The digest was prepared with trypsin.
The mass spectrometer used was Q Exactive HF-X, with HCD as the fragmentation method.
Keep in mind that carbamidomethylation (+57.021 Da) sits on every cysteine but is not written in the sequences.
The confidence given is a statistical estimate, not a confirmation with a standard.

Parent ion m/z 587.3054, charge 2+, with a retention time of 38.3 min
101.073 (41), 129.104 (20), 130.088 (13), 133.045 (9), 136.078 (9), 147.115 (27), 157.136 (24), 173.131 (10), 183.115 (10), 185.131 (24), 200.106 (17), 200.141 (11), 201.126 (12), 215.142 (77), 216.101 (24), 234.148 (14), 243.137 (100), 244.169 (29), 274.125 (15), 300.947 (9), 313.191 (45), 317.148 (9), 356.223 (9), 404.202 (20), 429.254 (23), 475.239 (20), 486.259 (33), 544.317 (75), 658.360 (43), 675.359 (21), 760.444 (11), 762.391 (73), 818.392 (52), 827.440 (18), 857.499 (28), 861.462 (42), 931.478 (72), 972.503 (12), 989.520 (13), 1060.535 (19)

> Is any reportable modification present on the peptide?
None to report.

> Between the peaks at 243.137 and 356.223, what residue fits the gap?
A difference of 113.086 is observed; it matches leucine or isoleucine (L/I), residue mass 113.084.

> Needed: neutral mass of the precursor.
1172.596 Da, obtained as 2 × (m/z − 1.00728).

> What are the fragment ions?
y(1) +K 147.115, y(6) 544.317, y(7) +N 658.360, y(8) +C 818.392, y(9) +L 931.478, b(2) +LE 243.137, b(3) +L 356.223, y(1)-H2O 129.104, y(1)-NH3 130.088, y(5)-H2O 429.254, a(2) 215.142, int(LC) 274.125, immonium C(cam) 133.045

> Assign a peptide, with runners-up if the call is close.
LELCNPGGSVK
Reliability: 90%
Probable co-eluting peptide: LAQVSSLACPK [z=2] - b(2) 185.131, y(2) 244.169, b(3) 313.191, y(3) 404.202, y(4) 475.239, y(6) 675.359, y(7) 762.391, y(8) 861.462, y(9) 989.520